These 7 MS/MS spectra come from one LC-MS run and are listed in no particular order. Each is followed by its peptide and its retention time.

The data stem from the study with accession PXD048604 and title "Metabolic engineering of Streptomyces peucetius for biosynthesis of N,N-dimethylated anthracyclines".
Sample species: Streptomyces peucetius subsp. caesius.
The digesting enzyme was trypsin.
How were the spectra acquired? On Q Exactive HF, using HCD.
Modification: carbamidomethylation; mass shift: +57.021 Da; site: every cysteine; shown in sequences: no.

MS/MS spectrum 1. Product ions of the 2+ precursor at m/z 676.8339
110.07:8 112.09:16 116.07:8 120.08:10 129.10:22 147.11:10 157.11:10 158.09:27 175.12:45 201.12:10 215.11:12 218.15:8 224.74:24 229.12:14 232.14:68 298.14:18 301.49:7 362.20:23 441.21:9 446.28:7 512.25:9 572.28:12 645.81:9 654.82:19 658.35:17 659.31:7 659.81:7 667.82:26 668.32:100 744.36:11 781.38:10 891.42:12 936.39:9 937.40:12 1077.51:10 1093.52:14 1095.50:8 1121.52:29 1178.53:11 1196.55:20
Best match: RTGQETAFTEGR (confident)
Annotated peaks: 112.09 = imm R-NH3; 120.08 = imm F; 157.11 = y1-H2O; 158.09 = y1-NH3; 175.12 = y1; 215.11 = y2-NH3; 232.14 = y2; 572.28 = b5; 667.82 = p-H2O²⁺; 668.32 = p-NH3²⁺; 744.36 = b7; 781.38 = y7; 891.42 = b8; 1077.51 = y10-H2O; 1093.52 = a10; 1095.50 = y10; 1121.52 = b10; 1178.53 = b11; 1196.55 = y11
Retention time: 21.3 min

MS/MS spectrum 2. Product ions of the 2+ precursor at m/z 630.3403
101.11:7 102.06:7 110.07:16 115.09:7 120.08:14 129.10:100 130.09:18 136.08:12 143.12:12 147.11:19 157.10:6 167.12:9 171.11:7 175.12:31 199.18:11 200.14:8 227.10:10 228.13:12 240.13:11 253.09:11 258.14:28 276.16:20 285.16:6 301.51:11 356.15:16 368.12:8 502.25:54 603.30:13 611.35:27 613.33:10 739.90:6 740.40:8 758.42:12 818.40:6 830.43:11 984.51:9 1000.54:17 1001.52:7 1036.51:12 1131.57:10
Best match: KMGINLTPEEK (confident)
Annotated peaks: 101.11 = a1; 102.06 = imm E; 129.10 = y1-H2O; 130.09 = y1-NH3; 147.11 = y1; 258.14 = y2-H2O; 276.16 = y2; 285.16 = int(GIN); 356.15 = int(PEE); 502.25 = y4; 603.30 = y5; 758.42 = b7; 830.43 = y7; 984.51 = b9; 1000.54 = y9; 1131.57 = y10
Retention time: 32.2 min

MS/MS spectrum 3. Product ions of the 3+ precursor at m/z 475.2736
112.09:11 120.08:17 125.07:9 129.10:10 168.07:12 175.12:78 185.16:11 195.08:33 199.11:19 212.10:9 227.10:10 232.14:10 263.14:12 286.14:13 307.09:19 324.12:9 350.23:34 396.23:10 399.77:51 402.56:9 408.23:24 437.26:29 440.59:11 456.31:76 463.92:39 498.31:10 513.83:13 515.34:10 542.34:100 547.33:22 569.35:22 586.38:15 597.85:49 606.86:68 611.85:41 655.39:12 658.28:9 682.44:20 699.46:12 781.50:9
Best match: NPEGDIVLAALRR (confident)
Annotated peaks: 112.09 = imm R-NH3; 175.12 = y1; 195.08 = b2-NH3; 199.11 = int(PE-CO); 212.10 = b2; 227.10 = int(PE); 286.14 = int(GDI); 324.12 = b3-NH3; 350.23 = y6²⁺; 399.77 = y7²⁺; 437.26 = y12³⁺; 456.31 = y8²⁺; 498.31 = y4-NH3; 513.83 = y9²⁺; 515.34 = y4; 542.34 = y10²⁺; 569.35 = y5-NH3; 586.38 = y5; 597.85 = y11-H2O²⁺; 606.86 = y11²⁺; 655.39 = y12²⁺; 682.44 = y6-NH3; 699.46 = y6; 781.50 = y7-NH3
Retention time: 48.6 min

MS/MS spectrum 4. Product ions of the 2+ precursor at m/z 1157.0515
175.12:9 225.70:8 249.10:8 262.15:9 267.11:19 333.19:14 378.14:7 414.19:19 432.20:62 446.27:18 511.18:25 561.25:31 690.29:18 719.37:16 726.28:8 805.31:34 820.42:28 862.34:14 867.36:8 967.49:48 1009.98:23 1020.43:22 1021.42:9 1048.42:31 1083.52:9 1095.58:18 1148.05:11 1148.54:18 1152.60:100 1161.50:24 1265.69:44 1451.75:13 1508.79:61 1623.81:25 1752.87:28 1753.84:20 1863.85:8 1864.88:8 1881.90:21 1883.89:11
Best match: FFHEEDGWIGKFTGSEIASR (confident)
Annotated peaks: 175.12 = y1; 249.10 = int(HE-H2O); 262.15 = y2; 267.11 = int(HE); 333.19 = y3; 414.19 = b3-H2O; 432.20 = b3; 446.27 = y4; 511.18 = int(HEED); 561.25 = b4; 690.29 = b5; 719.37 = y7; 805.31 = b6; 820.42 = y8; 862.34 = b7; 967.49 = y9; 1009.98 = y18²⁺; 1048.42 = b8; 1083.52 = y19²⁺; 1095.58 = y10; 1148.05 = p-H2O²⁺; 1148.54 = p-NH3²⁺; 1152.60 = y11; 1161.50 = b9; 1265.69 = y12; 1508.79 = y14; 1623.81 = y15; 1752.87 = y16; 1864.88 = y17-NH3; 1881.90 = y17
Retention time: 52.0 min

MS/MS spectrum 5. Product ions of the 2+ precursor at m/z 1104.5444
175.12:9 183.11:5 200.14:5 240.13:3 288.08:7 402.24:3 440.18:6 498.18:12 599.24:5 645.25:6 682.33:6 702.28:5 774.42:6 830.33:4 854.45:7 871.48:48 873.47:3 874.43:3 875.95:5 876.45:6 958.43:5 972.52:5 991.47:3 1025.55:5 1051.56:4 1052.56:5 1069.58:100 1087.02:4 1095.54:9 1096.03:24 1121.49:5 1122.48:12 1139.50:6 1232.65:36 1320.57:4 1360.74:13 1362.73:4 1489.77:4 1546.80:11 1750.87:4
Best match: QVDDGFGEKYPTPPFQQVR (confident)
Annotated peaks: 175.12 = y1; 200.14 = a2; 288.08 = int(DDG); 402.24 = y3; 440.18 = b4-H2O; 498.18 = b5-NH3; 645.25 = b6-NH3; 702.28 = b7-NH3; 774.42 = y6; 830.33 = b8-H2O; 854.45 = y7-NH3; 871.48 = y7; 875.95 = y15²⁺; 876.45 = y15²⁺ iso1; 958.43 = b9-H2O; 972.52 = y8; 1051.56 = y9-H2O; 1052.56 = y9-NH3; 1069.58 = y9; 1095.54 = p-H2O²⁺; 1096.03 = p-NH3²⁺; 1121.49 = b10-H2O; 1122.48 = b10-NH3; 1139.50 = b10; 1232.65 = y10; 1320.57 = b12-NH3; 1360.74 = y11; 1489.77 = y12; 1546.80 = y13; 1750.87 = y15
Retention time: 44.8 min

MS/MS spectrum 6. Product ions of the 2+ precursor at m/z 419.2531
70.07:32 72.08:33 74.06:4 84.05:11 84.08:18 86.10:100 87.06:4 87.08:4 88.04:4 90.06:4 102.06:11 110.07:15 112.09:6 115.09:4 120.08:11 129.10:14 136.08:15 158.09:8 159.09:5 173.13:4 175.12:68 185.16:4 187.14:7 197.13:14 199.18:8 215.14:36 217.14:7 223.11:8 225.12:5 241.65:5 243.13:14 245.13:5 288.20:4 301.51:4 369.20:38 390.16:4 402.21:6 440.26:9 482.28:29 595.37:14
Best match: ELLLGHR (probable)
Annotated peaks: 84.05 = imm E-H2O; 86.10 = imm L/I; 102.06 = a1; 110.07 = imm H; 112.09 = imm R-NH3; 158.09 = y1-NH3; 175.12 = y1; 215.14 = a2; 225.12 = b2-H2O; 241.65 = y4²⁺; 243.13 = b2; 369.20 = y3; 482.28 = y4; 595.37 = y5
Retention time: 28.6 min

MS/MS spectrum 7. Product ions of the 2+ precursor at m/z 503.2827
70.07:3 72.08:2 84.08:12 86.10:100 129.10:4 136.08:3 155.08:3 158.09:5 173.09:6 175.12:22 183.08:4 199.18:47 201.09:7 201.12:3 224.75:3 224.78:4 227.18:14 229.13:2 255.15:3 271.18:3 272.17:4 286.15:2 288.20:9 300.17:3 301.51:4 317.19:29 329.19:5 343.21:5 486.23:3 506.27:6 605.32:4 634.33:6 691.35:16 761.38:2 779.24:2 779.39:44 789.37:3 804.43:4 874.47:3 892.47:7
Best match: ILSSSTELR (confident)
Annotated peaks: 86.10 = imm L/I; 158.09 = y1-NH3; 175.12 = y1; 199.18 = a2; 201.12 = int(LS); 227.18 = b2; 271.18 = y2-NH3; 288.20 = y2; 605.32 = y5; 761.38 = y7-H2O; 779.39 = y7; 874.47 = y8-H2O; 892.47 = y8
Retention time: 28.2 min